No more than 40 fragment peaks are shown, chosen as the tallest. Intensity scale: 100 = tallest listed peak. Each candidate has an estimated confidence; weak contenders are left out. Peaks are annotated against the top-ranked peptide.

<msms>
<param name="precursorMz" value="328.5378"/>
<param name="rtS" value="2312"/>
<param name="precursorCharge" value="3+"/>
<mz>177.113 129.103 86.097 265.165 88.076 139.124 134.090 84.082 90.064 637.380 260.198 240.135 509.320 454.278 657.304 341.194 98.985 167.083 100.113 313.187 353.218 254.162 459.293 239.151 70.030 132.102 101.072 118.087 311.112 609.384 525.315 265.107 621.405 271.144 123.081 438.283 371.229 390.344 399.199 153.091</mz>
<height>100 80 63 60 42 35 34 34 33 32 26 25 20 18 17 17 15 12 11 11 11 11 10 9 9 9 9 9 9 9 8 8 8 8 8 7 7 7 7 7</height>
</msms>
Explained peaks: 86.097 (immonium L/I) | 84.082 (immonium K-NH3) | 260.198 (y2+) | 454.278 (b4+) | 341.194 (b3+) | 167.083 (b2-H2O+) | 459.293 (y4+) | 132.102 (y1+) | 101.072 (immonium Q) | 525.315 (b5+) | 371.229 (y3-NH3+)
Peptide: SPRLAAQKL
Probability: 99%
Runners-up: n/a
Molecular formula: C43H78N14O12
Precursor mass error: -0.8 ppm
Matched intensity: 25%
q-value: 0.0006
Species: Homo sapiens
Order not shown by the fragments: S1-R3, A6-Q7

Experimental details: Organism(s): Homo sapiens. Sample details: material: leukemic blasts; clinical group: acute myeloid leukemia; extract: MHC class I peptides. The workflow contained no protease digestion step. The instrument in this experiment was Q Exactive HF.